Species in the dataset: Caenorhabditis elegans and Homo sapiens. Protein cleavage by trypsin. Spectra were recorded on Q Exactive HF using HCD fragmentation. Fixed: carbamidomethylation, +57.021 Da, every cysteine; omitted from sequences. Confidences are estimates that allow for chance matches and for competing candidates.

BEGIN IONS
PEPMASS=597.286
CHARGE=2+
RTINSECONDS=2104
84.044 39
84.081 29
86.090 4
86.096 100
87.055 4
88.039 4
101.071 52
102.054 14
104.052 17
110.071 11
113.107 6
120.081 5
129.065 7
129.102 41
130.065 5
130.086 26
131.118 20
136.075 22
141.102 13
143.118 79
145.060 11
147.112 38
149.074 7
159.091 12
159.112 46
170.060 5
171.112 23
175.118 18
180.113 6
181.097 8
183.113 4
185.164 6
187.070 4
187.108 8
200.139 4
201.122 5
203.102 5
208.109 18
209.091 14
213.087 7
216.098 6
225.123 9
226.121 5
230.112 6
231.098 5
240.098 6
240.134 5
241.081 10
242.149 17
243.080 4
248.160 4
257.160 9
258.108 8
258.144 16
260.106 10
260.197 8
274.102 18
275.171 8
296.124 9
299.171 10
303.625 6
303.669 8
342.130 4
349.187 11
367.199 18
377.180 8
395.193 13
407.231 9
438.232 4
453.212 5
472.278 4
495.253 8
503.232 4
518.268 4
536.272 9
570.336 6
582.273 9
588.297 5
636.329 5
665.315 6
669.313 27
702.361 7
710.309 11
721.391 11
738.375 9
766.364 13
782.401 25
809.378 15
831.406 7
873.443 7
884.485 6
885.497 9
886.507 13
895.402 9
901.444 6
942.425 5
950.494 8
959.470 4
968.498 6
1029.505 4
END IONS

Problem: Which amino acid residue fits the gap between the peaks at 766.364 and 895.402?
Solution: The match is glutamate (E): gap 129.038, residue mass 129.043.

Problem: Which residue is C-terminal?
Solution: It is lysine (K).

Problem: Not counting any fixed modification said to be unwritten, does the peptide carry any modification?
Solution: Yes, namely oxidation on M8.

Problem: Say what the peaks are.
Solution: Imm-E-H2O = 84.044 | Imm-K-NH3 = 84.081 | Imm-L/I = 86.096 | Imm-Q = 101.071 | Imm-E = 102.054 | Imm-M = 104.052 | y1-H2O = 129.102 | y1-NH3 = 130.086 | a2 = 143.118 | y1 = 147.112 | b2 = 171.112 | y2 = 260.197 | b3 = 299.171 | y3 = 407.231 | y4-CH4SO = 472.278 | y8-H2O++ = 503.232 | y4-H2O = 518.268 | y4 = 536.272 | y5 = 665.315 | y6-CH4SO = 702.361 | y6 = 766.364 | y7-CH4SO = 831.406 | y7 = 895.402 | y8-CH4SO = 959.470

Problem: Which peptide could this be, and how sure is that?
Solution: GIQETEEM(ox)LK (0.99)

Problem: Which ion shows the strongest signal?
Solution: It is Imm-L/I at m/z 86.096: the immonium ion of leucine or isoleucine.

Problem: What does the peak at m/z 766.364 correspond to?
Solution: The peak at m/z 766.364 is the ion y6, which here means the last 6 residues (TEEMLK), charge 1+.